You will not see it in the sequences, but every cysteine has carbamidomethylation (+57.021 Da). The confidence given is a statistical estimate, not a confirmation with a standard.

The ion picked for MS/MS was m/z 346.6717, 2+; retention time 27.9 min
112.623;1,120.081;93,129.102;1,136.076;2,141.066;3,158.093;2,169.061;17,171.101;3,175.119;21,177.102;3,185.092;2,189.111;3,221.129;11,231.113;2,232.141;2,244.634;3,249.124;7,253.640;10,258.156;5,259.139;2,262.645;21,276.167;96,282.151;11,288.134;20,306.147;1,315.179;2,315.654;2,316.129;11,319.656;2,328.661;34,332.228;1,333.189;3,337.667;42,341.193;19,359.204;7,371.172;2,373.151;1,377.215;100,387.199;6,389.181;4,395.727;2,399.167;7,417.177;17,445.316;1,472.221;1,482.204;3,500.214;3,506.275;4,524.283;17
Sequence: [Gln->pyro-Glu]-QGFTTR
Conf.: high
PTMs: cyclisation to pyroglutamate on the N-terminus
Molecular formula: C30H45N9O10
Calculated monoisotopic mass: 691.3289 Da
Precursor error: -0.1 ppm
Share of listed intensity explained: 84%
Bonds covered: 4 of 5
Observed mass: 691.329 Da
Order taken from the database: Q1-G2
Marked peaks:
  120.081 immonium F
  141.066 a2
  158.093 y1-NH3
  169.061 b2
  175.119 y1
  221.129 internal-FT-CO
  231.113 internal-FT-H2O
  249.124 internal-FT
  253.640 y4-H2O^2
  258.156 y2-H2O
  259.139 y2-NH3
  262.645 y4^2
  276.167 y2
  282.151 y5-H2O^2
  288.134 a3
  306.147 internal-GFT
  316.129 b3
  337.667 p-H2O^2
  359.204 y3-H2O
  377.215 y3
  389.181 a4
  399.167 b4-H2O
  417.177 b4
  500.214 b5-H2O
  506.275 y4-H2O
  524.283 y4

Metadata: The sample was taken from Homo sapiens. Protease for the digest: trypsin. The fragments were produced by HCD.